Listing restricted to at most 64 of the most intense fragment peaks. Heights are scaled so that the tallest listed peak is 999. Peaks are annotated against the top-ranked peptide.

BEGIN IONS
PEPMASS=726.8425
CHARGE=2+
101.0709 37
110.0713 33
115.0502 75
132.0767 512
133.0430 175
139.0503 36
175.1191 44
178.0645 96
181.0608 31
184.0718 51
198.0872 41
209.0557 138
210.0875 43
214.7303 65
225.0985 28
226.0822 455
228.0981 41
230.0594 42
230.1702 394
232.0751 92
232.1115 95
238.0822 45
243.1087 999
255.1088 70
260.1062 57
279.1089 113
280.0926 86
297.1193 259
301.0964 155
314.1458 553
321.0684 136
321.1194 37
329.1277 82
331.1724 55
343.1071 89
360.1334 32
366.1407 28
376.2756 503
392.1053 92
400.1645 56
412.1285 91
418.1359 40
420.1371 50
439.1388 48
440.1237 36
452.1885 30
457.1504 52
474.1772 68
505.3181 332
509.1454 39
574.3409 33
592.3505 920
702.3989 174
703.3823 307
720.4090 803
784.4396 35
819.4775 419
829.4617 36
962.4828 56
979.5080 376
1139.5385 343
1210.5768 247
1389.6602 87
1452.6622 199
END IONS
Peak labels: {"101.0709": "immonium Q", "133.0430": "immonium C(cam)", "225.0985": "b2-H2O", "226.0822": "b2-NH3", "230.1702": "cleaved tag", "232.0751": "int. AC[Carbamidomethyl]", "232.1115": "int. C[Carbamidomethyl]V-CO", "243.1087": "b2", "260.1062": "int. C[Carbamidomethyl]V", "297.1193": "b3-NH3", "314.1458": "b3", "321.0684": "int. C[Carbamidomethyl]C[Carbamidomethyl]", "360.1334": "int. QAC[Carbamidomethyl]", "376.2756": "y1", "392.1053": "int. AC[Carbamidomethyl]C[Carbamidomethyl]", "420.1371": "int. C[Carbamidomethyl]C[Carbamidomethyl]V", "457.1504": "b4-NH3", "474.1772": "b4", "505.3181": "y2", "574.3409": "y3-H2O", "592.3505": "y3", "702.3989": "y4-H2O", "703.3823": "y4-NH3", "720.4090": "y4", "819.4775": "y5", "962.4828": "y6-NH3", "979.5080": "y6", "1139.5385": "y7", "1210.5768": "y8"}
ID: NQAC[Carbamidomethyl]C[Carbamidomethyl]VQSEK[TMT6plex]
Confidence in the match: 99%
Alternatives: none
Intensity explained: 75%; Bonds covered: 8 of 9; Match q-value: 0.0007; Protein's organism: Homo sapiens; Observed mass: 1451.670 Da

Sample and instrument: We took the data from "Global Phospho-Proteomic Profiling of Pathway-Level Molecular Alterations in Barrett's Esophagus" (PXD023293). The sample was sourced from Homo sapiens. Conditions of this sample: material: esophageal biopsy; multiplexed: Barrett's esophagus, paired adjacent normal and non-Barrett's control biopsies. Proteolysis: trypsin. Acquired on Q Exactive HF-X. Where isotope peaks gave a fragment's charge, it was converted to its singly charged m/z.